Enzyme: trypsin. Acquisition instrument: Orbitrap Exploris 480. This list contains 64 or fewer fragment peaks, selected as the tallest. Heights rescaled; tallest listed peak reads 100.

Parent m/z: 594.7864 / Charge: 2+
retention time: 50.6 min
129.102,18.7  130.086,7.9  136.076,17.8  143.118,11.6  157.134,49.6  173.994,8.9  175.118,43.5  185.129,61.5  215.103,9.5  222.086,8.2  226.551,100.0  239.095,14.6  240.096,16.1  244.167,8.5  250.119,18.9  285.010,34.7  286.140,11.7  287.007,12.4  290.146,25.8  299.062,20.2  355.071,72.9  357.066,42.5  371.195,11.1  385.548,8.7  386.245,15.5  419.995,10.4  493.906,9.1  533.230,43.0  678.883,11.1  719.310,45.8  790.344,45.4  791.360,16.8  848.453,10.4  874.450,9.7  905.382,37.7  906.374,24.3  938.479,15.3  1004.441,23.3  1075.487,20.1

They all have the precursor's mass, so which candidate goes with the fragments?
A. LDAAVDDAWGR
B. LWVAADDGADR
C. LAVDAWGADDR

C, that is, LAVDAWGADDR. The b and y ions that match come to 4 for A, 5 for B and 9 for C.

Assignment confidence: near certain, 99%
Peak annotations:
m/z 157.134: a2+
m/z 175.118: y1+
m/z 185.129: b2+
m/z 215.103: internal-VD
m/z 286.140: internal-AVD
m/z 290.146: y2+
m/z 533.230: y5+
m/z 719.310: y6+
m/z 790.344: y7+
m/z 905.382: y8+
m/z 1004.441: y9+
m/z 1075.487: y10+